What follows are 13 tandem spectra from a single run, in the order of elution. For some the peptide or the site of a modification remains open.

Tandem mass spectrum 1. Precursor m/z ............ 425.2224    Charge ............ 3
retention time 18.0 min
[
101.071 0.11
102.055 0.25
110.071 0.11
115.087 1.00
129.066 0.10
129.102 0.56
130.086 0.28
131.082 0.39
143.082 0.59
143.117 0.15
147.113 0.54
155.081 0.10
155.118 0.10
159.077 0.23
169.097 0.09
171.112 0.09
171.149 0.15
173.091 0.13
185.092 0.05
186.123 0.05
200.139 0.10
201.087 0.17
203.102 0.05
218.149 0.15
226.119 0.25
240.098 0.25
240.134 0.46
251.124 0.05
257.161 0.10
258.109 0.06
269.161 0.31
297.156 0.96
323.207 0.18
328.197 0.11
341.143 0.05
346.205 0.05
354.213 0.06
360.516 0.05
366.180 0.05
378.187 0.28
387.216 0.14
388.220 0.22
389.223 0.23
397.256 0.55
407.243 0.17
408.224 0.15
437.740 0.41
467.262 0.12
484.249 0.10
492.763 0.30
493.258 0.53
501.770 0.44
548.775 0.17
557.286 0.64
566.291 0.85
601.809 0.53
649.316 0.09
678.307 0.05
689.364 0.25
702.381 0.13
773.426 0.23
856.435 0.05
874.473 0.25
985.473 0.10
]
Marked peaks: 147.113 -> y1 +K, 218.149 -> y2 +A, 346.205 -> y3 +Q, 773.426 -> y7, 387.216 -> y7++, 874.473 -> y8 +T, 437.740 -> y8++, 501.770 -> y9++ +Q, 566.291 -> y10++ +E, 601.809 -> y11++ +A, 143.082 -> b2 +AA, 129.102 -> y1-H2O, 130.086 -> y1-NH3, 200.139 -> y2-H2O, 328.197 -> y3-H2O, 492.763 -> y9-H2O++, 493.258 -> y9-NH3++, 557.286 -> y10-H2O++, 115.087 -> a2, 155.081 -> internal-TA-H2O, 173.091 -> internal-TA, 201.087 -> internal-AE, 240.098 -> internal-EQ-H2O, 258.109 -> internal-EQ, 101.071 -> imm. Q, 102.055 -> imm. E
Leading candidate: AAEQTAAREQAK - 99%
Mass error: +2.5 ppm
Bonds covered: 8 of 11
Species: Homo sapiens

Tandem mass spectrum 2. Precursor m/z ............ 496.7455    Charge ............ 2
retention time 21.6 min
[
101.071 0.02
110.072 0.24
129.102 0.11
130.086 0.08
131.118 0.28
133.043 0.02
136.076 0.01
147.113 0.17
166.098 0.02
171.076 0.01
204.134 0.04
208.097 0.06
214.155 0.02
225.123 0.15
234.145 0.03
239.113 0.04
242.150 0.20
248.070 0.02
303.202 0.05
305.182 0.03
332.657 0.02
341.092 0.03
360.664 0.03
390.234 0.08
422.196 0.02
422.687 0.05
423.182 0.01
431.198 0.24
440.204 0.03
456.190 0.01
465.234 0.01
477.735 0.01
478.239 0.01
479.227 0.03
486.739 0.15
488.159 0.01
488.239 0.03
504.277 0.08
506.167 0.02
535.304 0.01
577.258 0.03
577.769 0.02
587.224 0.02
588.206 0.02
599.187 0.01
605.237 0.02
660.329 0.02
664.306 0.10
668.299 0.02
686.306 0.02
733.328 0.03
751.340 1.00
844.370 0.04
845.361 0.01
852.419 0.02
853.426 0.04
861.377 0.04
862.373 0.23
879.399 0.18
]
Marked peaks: 147.113 -> y1 +K, 303.202 -> y3 +GV, 390.234 -> y4 +S, 504.277 -> y5 +N, 664.306 -> y6 +C(+57.02), 332.657 -> y6++, 751.340 -> y7 +S, 879.399 -> y8 +Q, 440.204 -> y8++, 242.150 -> b2 +IQ, 129.102 -> y1-H2O, 130.086 -> y1-NH3, 733.328 -> y7-H2O, 862.373 -> y8-NH3, 431.198 -> y8-H2O++, 225.123 -> b2-NH3, 214.155 -> a2, 248.070 -> internal-SC(+57.02), 101.071 -> imm. Q, 133.043 -> imm. C(cam)
Leading candidate: IQSC(+57.02)NSGVK - 99%
Mass error: +0.8 ppm
Bonds covered: 7 of 8
Species: Homo sapiens

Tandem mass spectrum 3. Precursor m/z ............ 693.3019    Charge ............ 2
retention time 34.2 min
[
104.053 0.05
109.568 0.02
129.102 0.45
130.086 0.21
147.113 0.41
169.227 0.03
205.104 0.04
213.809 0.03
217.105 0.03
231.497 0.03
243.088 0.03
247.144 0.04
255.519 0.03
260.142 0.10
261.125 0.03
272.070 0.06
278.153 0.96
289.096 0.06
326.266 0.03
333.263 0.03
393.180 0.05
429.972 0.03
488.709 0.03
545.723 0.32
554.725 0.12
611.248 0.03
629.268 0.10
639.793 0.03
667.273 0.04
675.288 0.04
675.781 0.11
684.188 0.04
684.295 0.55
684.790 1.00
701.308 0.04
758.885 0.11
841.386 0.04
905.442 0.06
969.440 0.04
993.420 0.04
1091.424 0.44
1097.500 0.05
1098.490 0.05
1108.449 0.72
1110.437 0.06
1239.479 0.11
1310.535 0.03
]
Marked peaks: 147.113 -> y1 +K, 278.153 -> y2 +M, 393.180 -> y3 +D, 841.386 -> y6 +RYE, 969.440 -> y7 +Q, 1097.500 -> y8 +Q, 629.268 -> y9++ +C(+57.02), 289.096 -> b2 +QC(+57.02), 701.308 -> b5 +QQR, 993.420 -> b7 +YE, 1108.449 -> b8 +D, 554.725 -> b8++, 1239.479 -> b9 +M, 129.102 -> y1-H2O, 130.086 -> y1-NH3, 260.142 -> y2-H2O, 261.125 -> y2-NH3, 667.273 -> y5-H2O, 272.070 -> b2-NH3, 1091.424 -> b8-NH3, 545.723 -> b8-H2O++, 611.248 -> b9-H2O++, 684.295 -> precursor-H2O++, 684.790 -> precursor-NH3++, 104.053 -> imm. M
Leading candidate: QC(+57.02)QQRYEDMK - 99%
Mass error: +2.1 ppm
Bonds covered: 8 of 9
Species: Homo sapiens

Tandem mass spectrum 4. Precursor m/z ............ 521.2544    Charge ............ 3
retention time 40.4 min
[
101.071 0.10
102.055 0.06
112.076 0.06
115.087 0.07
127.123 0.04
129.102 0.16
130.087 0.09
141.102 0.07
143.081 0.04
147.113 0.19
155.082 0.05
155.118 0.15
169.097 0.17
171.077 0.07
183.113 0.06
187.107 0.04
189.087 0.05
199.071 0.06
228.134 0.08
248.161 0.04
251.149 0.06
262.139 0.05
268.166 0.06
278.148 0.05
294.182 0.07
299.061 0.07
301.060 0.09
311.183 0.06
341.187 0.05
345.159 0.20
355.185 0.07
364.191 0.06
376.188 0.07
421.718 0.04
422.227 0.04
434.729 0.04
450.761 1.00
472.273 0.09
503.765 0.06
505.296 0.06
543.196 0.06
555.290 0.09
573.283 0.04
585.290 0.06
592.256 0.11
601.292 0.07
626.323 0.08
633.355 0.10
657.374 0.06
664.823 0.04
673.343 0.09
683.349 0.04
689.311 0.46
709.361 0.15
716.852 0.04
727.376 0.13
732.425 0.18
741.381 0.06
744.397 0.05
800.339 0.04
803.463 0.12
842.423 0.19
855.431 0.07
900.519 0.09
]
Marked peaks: 147.113 -> y1 +K, 262.139 -> y2 +D, 376.188 -> y3 +N, 592.256 -> y5 +SE, 689.311 -> y6 +P, 345.159 -> y6++, 573.283 -> y10++, 673.343 -> y12++ +SL, 716.852 -> y13++ +S, 129.102 -> y1-H2O, 130.087 -> y1-NH3, 800.339 -> y7-NH3, 664.823 -> y12-NH3++, 199.071 -> b2-H2O, 555.290 -> b5-H2O, 278.148 -> b5-H2O++, 626.323 -> b6-H2O, 727.376 -> b7-H2O, 364.191 -> b7-H2O++, 855.431 -> b8-H2O, 102.055 -> a1, 189.087 -> a2, 101.071 -> imm. Q
Leading candidate: ESSLRATQPSENDK - 99%
Mass error: +2.2 ppm
Bonds covered: 8 of 13
Species: Homo sapiens

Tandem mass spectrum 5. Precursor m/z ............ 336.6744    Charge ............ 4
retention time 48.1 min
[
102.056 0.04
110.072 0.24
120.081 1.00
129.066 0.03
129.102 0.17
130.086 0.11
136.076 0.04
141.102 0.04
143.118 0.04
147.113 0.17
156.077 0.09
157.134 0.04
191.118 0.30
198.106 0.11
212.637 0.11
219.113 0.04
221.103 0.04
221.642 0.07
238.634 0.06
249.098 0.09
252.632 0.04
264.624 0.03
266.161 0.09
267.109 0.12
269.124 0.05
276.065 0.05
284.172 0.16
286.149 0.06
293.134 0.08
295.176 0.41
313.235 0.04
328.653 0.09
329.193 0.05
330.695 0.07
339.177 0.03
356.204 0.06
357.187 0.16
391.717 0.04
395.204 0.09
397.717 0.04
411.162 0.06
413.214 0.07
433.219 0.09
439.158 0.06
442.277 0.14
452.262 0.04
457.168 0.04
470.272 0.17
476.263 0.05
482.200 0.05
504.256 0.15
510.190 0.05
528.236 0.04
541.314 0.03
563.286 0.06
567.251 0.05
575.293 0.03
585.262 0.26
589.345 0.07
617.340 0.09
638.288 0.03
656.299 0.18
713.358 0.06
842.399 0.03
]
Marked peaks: 147.113 -> y1 +K, 284.172 -> y2 +H, 413.214 -> y3 +E, 528.236 -> y4 +D, 264.624 -> y4++, 585.262 -> y5 +G, 293.134 -> y5++, 656.299 -> y6 +A, 328.653 -> y6++, 563.286 -> y10++, 219.113 -> b2 +AF, 504.256 -> b4 +ER, 252.632 -> b4++, 575.293 -> b5 +A, 129.102 -> y1-H2O, 130.086 -> y1-NH3, 266.161 -> y2-H2O, 395.204 -> y3-H2O, 198.106 -> y3-H2O++, 567.251 -> y5-H2O, 638.288 -> y6-H2O, 191.118 -> a2, 476.263 -> a4, 129.066 -> internal-AG, 249.098 -> internal-EH-H2O, 267.109 -> internal-EH, 286.149 -> internal-ER, 339.177 -> internal-ERA-H2O, 357.187 -> internal-ERA, 433.219 -> internal-FER, 439.158 -> internal-GDEH, 470.272 -> internal-ERAI, 102.056 -> imm. E, 110.072 -> imm. H, 120.081 -> imm. F
Leading candidate: AFERAIAGDEHK - 99%
Mass error: +4.1 ppm
Bonds covered: 9 of 11
Species: Homo sapiens

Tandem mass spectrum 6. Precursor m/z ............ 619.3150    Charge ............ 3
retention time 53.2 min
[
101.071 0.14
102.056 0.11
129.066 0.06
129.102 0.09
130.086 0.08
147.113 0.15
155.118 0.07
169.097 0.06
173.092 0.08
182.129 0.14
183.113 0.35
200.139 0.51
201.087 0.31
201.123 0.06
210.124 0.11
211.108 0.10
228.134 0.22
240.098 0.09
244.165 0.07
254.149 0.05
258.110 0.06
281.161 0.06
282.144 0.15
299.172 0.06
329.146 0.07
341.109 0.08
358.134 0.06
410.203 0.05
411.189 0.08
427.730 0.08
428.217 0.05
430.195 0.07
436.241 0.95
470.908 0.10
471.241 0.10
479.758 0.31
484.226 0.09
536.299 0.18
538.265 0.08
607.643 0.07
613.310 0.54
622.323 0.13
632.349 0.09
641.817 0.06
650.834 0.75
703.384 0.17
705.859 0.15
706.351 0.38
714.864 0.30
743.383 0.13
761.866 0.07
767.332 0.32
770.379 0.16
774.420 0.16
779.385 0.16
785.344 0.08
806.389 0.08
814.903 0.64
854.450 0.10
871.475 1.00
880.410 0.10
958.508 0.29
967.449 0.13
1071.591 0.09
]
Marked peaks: 147.113 -> y1 +K, 632.349 -> y5, 703.384 -> y6 +A, 774.420 -> y7 +A, 871.475 -> y8 +P, 436.241 -> y8++, 958.508 -> y9 +S, 479.758 -> y9++, 1071.591 -> y10 +L, 536.299 -> y10++, 622.323 -> y12++ +GD, 650.834 -> y13++ +G, 714.864 -> y14++ +Q, 779.385 -> y15++ +E, 814.903 -> y16++ +A, 228.134 -> b2 +QV, 299.172 -> b3 +A, 428.217 -> b4 +E, 785.344 -> b8, 129.102 -> y1-H2O, 130.086 -> y1-NH3, 173.092 -> y3-NH3++, 854.450 -> y8-NH3, 427.730 -> y8-NH3++, 471.241 -> y9-NH3++, 705.859 -> y14-H2O++, 706.351 -> y14-NH3++, 770.379 -> y15-H2O++, 806.389 -> y16-NH3++, 210.124 -> b2-H2O, 211.108 -> b2-NH3, 281.161 -> b3-H2O, 282.144 -> b3-NH3, 410.203 -> b4-H2O, 411.189 -> b4-NH3, 538.265 -> b5-H2O, 767.332 -> b8-H2O, 880.410 -> b9-H2O, 967.449 -> b10-H2O, 101.071 -> a1, 200.139 -> a2, 613.310 -> precursor-H2O+++, 169.097 -> internal-PA, 183.113 -> internal-LS-H2O, 201.087 -> internal-AE, 201.123 -> internal-LS, 240.098 -> internal-EQ-H2O, 258.110 -> internal-EQ, 329.146 -> internal-AEQ, 358.134 -> internal-QGGD, 102.056 -> imm. E
Leading candidate: QVAEQGGDLSPAANRSQK - 99%
Mass error: +2.6 ppm
Bonds covered: 12 of 17
Species: Homo sapiens

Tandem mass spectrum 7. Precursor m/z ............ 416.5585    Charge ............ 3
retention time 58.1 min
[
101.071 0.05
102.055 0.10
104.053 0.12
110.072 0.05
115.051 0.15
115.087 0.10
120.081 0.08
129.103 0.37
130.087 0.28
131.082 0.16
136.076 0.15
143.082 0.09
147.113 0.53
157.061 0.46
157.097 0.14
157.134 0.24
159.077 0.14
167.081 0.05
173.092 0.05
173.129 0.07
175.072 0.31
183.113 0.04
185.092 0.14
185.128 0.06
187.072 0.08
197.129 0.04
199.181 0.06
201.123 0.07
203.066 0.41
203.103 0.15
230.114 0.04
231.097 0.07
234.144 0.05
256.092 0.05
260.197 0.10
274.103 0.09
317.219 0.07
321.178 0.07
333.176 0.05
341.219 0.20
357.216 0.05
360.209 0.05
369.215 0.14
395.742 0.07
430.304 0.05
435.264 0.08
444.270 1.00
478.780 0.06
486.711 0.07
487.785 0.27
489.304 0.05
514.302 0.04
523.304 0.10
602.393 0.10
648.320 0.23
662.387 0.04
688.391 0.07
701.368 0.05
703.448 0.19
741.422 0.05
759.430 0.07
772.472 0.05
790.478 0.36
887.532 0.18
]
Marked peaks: 147.113 -> y1 +K, 260.197 -> y2 +L, 703.448 -> y6, 790.478 -> y7 +S, 395.742 -> y7++, 887.532 -> y8 +P, 444.270 -> y8++, 487.785 -> y9++ +S, 523.304 -> y10++ +A, 203.066 -> b2 +SD, 274.103 -> b3 +A, 129.103 -> y1-H2O, 130.087 -> y1-NH3, 772.472 -> y7-H2O, 435.264 -> y8-H2O++, 478.780 -> y9-H2O++, 514.302 -> y10-H2O++, 256.092 -> b3-H2O, 175.072 -> a2, 131.082 -> internal-AS-CO, 157.097 -> internal-SP-CO, 159.077 -> internal-AS, 167.081 -> internal-SP-H2O, 173.129 -> internal-SI-CO, 183.113 -> internal-SI-H2O, 185.092 -> internal-SP, 187.072 -> internal-DA, 201.123 -> internal-SI
Leading candidate: SDASPSSIRSLK - 99%
Mass error: +1.6 ppm
Bonds covered: 7 of 11
Species: Homo sapiens

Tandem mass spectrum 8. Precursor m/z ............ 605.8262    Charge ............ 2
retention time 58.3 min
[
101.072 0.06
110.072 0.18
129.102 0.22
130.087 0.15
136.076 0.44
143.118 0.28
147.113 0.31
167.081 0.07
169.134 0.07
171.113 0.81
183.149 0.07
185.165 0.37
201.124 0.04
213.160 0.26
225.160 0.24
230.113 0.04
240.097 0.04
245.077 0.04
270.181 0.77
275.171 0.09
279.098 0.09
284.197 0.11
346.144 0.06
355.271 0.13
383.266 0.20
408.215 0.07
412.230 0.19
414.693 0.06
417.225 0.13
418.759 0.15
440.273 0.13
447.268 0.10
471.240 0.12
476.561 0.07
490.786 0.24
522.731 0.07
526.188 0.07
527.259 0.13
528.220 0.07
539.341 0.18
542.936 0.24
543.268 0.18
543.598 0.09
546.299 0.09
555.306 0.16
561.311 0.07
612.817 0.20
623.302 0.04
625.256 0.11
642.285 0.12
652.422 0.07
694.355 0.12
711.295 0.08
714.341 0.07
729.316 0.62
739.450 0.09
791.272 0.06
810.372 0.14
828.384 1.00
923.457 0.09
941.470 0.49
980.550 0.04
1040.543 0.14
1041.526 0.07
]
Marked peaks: 147.113 -> y1 +K, 275.171 -> y3 +AG, 412.230 -> y4 +H, 527.259 -> y5 +D, 642.285 -> y6 +N(+0.98), 729.316 -> y7 +S, 828.384 -> y8 +V, 414.693 -> y8++, 941.470 -> y9 +I, 471.240 -> y9++, 1040.543 -> y10 +V, 171.113 -> b2 +VA, 270.181 -> b3 +V, 383.266 -> b4 +I, 129.102 -> y1-H2O, 130.087 -> y1-NH3, 625.256 -> y6-NH3, 810.372 -> y8-H2O, 923.457 -> y9-H2O, 143.118 -> a2, 355.271 -> a4, 185.165 -> internal-VI-CO, 213.160 -> internal-VI, 284.197 -> internal-AVI, 110.072 -> imm. H
Leading candidate: VAVIVSN(+0.98)DHAGK - 99%
Mass error: +2.1 ppm
Bonds covered: 9 of 11
Species: Homo sapiens

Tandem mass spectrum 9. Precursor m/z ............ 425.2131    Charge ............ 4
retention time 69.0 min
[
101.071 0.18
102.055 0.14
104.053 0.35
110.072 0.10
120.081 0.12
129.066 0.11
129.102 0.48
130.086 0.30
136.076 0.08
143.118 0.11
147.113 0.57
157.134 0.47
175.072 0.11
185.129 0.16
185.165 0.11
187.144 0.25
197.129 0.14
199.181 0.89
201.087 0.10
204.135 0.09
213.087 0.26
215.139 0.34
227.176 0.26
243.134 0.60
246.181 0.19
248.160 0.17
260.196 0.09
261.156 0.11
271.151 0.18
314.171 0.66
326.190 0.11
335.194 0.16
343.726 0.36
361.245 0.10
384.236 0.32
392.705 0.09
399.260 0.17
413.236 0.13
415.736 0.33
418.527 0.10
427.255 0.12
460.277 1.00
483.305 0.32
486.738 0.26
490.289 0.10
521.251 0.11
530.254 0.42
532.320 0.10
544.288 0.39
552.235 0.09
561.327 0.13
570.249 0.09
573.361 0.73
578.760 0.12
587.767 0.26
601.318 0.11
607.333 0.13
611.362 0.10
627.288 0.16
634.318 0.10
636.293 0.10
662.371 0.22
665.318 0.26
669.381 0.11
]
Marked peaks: 147.113 -> y1 +K, 532.320 -> y4 +TQR, 669.381 -> y5 +H, 335.194 -> y5++, 392.705 -> y6++ +D, 486.738 -> y8++ +GM, 530.254 -> y9++ +S, 587.767 -> y10++ +N(+0.98), 636.293 -> y11++ +P, 243.134 -> b2 +LE, 314.171 -> b3 +A, 427.255 -> b4 +I, 129.102 -> y1-H2O, 130.086 -> y1-NH3, 326.190 -> y5-H2O++, 521.251 -> y9-H2O++, 578.760 -> y10-H2O++, 627.288 -> y11-H2O++, 215.139 -> a2, 399.260 -> a4, 101.071 -> imm. Q, 102.055 -> imm. E, 104.053 -> imm. M, 110.072 -> imm. H
Leading candidate: LEAIPN(+0.98)SGMDHTQRK - 99%
Mass error: +1.8 ppm
Bonds covered: 10 of 14
Species: Homo sapiens

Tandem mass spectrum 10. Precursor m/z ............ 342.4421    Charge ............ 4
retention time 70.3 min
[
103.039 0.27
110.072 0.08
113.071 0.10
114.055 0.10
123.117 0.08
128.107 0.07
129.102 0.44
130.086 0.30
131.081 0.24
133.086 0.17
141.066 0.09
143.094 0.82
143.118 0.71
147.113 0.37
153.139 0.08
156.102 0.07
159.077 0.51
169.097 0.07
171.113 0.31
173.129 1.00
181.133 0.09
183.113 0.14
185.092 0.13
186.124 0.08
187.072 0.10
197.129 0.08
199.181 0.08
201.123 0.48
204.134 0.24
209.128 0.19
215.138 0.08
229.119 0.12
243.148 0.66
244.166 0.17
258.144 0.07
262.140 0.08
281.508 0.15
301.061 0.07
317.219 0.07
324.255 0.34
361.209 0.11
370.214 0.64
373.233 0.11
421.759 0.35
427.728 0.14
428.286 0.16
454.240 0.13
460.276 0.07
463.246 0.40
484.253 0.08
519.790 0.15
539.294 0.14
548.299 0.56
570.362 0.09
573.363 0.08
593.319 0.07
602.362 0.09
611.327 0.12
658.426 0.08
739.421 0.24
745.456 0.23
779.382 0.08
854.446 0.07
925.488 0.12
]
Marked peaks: 147.113 -> y1 +K, 204.134 -> y2 +G, 317.219 -> y3 +L, 602.362 -> y5 +RE, 739.421 -> y6 +H, 370.214 -> y6++, 854.446 -> y7 +D, 427.728 -> y7++, 925.488 -> y8 +A, 463.246 -> y8++, 519.790 -> y9++ +L, 548.299 -> y10++ +G, 159.077 -> b2 +AS, 129.102 -> y1-H2O, 130.086 -> y1-NH3, 186.124 -> y2-H2O, 361.209 -> y6-H2O++, 454.240 -> y8-H2O++, 539.294 -> y10-H2O++, 141.066 -> b2-H2O, 131.081 -> a2, 244.166 -> a3, 258.144 -> internal-SLG, 110.072 -> imm. H
Leading candidate: ASLGLADHRELGK - 99%
Mass error: +2.1 ppm
Bonds covered: 10 of 12
Species: Homo sapiens

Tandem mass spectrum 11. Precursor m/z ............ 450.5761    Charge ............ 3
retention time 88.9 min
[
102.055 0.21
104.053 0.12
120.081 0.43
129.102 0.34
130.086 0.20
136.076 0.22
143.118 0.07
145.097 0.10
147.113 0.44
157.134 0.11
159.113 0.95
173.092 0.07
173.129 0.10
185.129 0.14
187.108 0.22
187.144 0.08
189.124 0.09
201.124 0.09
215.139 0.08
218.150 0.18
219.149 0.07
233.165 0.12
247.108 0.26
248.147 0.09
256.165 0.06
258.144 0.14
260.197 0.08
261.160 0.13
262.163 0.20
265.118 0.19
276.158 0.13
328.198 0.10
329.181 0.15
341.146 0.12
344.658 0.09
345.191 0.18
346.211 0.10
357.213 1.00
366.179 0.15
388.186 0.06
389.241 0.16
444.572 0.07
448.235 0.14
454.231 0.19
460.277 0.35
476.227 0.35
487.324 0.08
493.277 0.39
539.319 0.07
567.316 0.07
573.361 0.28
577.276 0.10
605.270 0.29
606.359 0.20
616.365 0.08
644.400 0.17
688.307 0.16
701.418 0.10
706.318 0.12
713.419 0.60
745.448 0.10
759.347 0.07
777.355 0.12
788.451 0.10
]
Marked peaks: 147.113 -> y1 +K, 276.158 -> y2 +E, 389.241 -> y3 +L, 460.277 -> y4 +A, 573.361 -> y5 +L, 644.400 -> y6 +A, 745.448 -> y7 +T, 345.191 -> b3 +RTS, 476.227 -> b4 +M, 605.270 -> b5 +E, 706.318 -> b6 +T, 777.355 -> b7 +A, 129.102 -> y1-H2O, 130.086 -> y1-NH3, 258.144 -> y2-H2O, 688.307 -> b6-H2O, 344.658 -> b6-H2O++, 759.347 -> b7-H2O, 448.235 -> a4, 577.276 -> a5, 444.572 -> precursor-H2O+++, 256.165 -> internal-ALA, 357.213 -> internal-TALA, 102.055 -> imm. E, 104.053 -> imm. M
Leading candidate: RTSMETALALEK - 99%
Mass error: +3.3 ppm
Bonds covered: 9 of 11
Species: Homo sapiens

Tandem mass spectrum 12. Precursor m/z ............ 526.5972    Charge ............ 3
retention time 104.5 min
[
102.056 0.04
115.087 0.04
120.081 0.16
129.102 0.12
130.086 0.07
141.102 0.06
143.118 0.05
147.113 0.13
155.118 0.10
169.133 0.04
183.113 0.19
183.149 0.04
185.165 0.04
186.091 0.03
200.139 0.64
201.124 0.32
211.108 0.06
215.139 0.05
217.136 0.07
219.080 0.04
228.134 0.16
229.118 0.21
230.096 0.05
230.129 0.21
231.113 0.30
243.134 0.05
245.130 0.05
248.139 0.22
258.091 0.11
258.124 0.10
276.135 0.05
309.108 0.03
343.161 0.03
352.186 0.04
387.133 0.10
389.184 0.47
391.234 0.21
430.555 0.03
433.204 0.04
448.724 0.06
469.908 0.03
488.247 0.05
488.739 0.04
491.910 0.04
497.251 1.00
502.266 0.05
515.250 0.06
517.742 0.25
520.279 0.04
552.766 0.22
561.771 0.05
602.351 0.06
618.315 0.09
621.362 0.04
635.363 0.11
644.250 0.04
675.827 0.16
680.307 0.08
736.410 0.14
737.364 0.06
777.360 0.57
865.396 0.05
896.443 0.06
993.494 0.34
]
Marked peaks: 147.113 -> y1 +K, 635.363 -> y5, 736.410 -> y6 +T, 896.443 -> y7 +C(+57.02), 448.724 -> y7++, 993.494 -> y8 +P, 497.251 -> y8++, 561.771 -> y9++ +E, 618.315 -> y10++ +L, 675.827 -> y11++ +D, 228.134 -> b2 +NL, 343.161 -> b3 +D, 129.102 -> y1-H2O, 130.086 -> y1-NH3, 488.247 -> y8-H2O++, 488.739 -> y8-NH3++, 552.766 -> y9-H2O++, 211.108 -> b2-NH3, 200.139 -> a2, 201.124 -> internal-LD-CO, 215.139 -> internal-LE-CO, 229.118 -> internal-LD, 230.096 -> internal-PC(+57.02)-CO, 243.134 -> internal-LE, 258.091 -> internal-PC(+57.02), 387.133 -> internal-EPC(+57.02), 102.056 -> imm. E, 120.081 -> imm. F
Leading candidate: NLDLEPC(+57.02)TGFQRK - 99%
Mass error: +1.9 ppm
Bonds covered: 8 of 12
Species: Homo sapiens
Likely interfering peptide: QFPC(+57.02)EPFK (2+, m/z 526.75): 276.135 -> b2, 391.234 -> y3, 520.279 -> y4, 680.307 -> y5, 777.360 -> y6

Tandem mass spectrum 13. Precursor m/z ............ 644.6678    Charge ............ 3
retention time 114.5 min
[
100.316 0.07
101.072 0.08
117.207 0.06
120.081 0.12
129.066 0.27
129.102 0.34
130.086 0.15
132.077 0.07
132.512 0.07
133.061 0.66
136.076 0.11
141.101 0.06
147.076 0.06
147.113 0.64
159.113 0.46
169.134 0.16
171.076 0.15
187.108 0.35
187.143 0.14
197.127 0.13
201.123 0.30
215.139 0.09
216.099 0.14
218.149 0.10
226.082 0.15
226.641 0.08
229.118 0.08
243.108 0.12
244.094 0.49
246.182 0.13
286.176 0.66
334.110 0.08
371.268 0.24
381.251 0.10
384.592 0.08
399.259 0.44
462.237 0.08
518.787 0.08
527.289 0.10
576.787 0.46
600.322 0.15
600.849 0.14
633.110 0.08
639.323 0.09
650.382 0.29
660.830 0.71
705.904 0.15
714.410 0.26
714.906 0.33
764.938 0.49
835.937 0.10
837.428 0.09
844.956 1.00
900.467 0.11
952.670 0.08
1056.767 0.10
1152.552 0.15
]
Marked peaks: 147.113 -> y1 +K, 246.182 -> y2 +V, 600.849 -> y10++, 650.382 -> y11++ +V, 714.410 -> y12++ +Q, 764.938 -> y13++ +T, 844.956 -> y14++ +C(+57.02), 244.094 -> b2 +N(+0.98)Q, 129.102 -> y1-H2O, 130.086 -> y1-NH3, 705.904 -> y12-NH3++, 835.937 -> y14-H2O++, 900.467 -> y15-NH3++, 226.082 -> b2-H2O, 216.099 -> a2, 101.072 -> imm. Q, 714.906 -> y12++ iso1
Leading candidate: N(+0.98)QC(+57.02)TQVVQERESLLVK - 75%; NQ(+0.98)C(+57.02)TQVVQERESLLVK - 15%
Positional isomers that this scan does not fully resolve.
Species: Homo sapiens

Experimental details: Origin (species): Homo sapiens. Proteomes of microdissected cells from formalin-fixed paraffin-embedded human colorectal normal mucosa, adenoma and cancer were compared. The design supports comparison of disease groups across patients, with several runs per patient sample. Recorded for this sample: material: colorectal tissue, microdissected cells (FFPE); clinical group: adenoma. Enzymatic digestion was performed using trypsin. Frag. method: HCD.